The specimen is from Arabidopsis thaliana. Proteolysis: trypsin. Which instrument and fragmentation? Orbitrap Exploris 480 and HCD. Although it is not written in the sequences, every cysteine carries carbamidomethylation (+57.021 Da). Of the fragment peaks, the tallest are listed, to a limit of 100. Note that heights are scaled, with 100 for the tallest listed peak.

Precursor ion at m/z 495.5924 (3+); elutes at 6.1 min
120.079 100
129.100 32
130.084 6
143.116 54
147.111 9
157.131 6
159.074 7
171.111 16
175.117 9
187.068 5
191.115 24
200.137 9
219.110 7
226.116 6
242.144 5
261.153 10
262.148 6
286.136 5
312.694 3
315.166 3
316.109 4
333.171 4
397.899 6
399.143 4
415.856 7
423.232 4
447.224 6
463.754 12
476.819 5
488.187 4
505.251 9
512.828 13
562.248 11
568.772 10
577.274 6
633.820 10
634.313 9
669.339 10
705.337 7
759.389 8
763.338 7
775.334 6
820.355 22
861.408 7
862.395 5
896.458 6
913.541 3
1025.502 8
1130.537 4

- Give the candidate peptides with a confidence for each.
  FAIQEHNKQQNK
Posterior probability: 0.99
Other possibilities: none in contention

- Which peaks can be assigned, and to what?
  147.111 (y1); 261.153 (y2); 896.458 (y7); 1025.502 (y8); 633.820 (y10²⁺); 669.339 (y11²⁺); 219.110 (b2); 129.100 (y1-H2O); 130.084 (y1-NH3); 568.772 (y9-NH3²⁺); 191.115 (a2); 120.079 (imm F)